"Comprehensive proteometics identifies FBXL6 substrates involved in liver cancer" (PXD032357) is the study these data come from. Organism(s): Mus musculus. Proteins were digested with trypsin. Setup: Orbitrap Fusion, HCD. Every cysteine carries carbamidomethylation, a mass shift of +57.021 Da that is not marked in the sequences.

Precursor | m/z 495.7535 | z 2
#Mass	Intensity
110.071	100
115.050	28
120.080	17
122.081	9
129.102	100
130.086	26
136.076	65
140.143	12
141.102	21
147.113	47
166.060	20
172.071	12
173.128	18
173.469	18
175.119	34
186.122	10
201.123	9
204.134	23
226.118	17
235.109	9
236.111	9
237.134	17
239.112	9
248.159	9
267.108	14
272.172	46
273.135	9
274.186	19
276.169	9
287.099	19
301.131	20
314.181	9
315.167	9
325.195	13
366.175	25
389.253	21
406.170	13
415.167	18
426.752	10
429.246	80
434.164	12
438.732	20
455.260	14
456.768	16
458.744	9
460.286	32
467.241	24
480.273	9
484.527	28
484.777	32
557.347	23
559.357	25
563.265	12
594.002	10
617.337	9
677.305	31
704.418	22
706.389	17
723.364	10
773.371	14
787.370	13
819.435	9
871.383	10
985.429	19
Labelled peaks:
b2: 115.05
immonium F: 120.08
y1-18: 129.10
y1-17: 130.09
y1: 147.11
b3: 172.07
y2-18: 186.12
y2: 204.13
b4: 287.10
y3-18: 314.18
y3-17: 315.17
a5: 406.17
y4: 429.25
b5: 434.16
y8^2+: 438.73
y9^2+: 467.24
b8: 787.37
y7: 819.44
Interpretation: GGGDFKPQGK (secure, 99%)
Molecular formula: C43H67N13O14
Monoisotopic mass: 989.4930 Da
Mass error: -0.6 ppm
Intensity explained: 34%
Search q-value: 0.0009
Source protein: Nucleolin (Ncl, P09405)
Protein's organism: Mus musculus
Neutral mass: 989.492 Da
Cleavage: one end was not made by the enzyme
Order not shown by the fragments: P7-Q8